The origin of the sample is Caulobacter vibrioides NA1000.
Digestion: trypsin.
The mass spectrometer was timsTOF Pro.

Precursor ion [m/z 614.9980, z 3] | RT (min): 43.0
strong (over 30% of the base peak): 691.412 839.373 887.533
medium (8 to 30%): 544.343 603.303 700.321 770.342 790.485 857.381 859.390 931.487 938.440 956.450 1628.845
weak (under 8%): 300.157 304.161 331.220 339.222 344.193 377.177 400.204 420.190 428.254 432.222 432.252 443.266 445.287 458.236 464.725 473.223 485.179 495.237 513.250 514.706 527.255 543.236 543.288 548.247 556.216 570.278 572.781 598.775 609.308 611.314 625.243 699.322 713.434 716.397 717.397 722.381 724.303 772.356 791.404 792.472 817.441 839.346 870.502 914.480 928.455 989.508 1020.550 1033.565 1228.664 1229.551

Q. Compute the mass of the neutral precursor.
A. 1841.972 Da, obtained as 3 × (m/z − 1.00728).

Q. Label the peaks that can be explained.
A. 544.343 -> y5; 691.412 -> y6 +F; 790.485 -> y7 +V; 887.533 -> y8 +P; 1628.845 -> y15; 770.342 -> b7; 857.381 -> b8 +S; 956.450 -> b9 +V; 527.255 -> b10++ +P; 428.254 -> y4-NH3; 870.502 -> y8-NH3; 839.373 -> b8-H2O; 420.190 -> b8-H2O++; 938.440 -> b9-H2O; 928.455 -> a9; 432.222 -> int FVQG; 443.266 -> int VPVF; 485.179 -> int SMHQ(deam)

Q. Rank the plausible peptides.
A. TLSMHQ(deam)ASVPVFVQGLK (confidence 0.98)

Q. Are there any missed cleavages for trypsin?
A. Missed sites: 0.

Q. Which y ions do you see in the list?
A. y5, y6, y7, y8 and y15.

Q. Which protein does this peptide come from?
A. DUF1993 domain-containing protein (CCNA_03769, A0A0H3CD32), residues 2 to 18.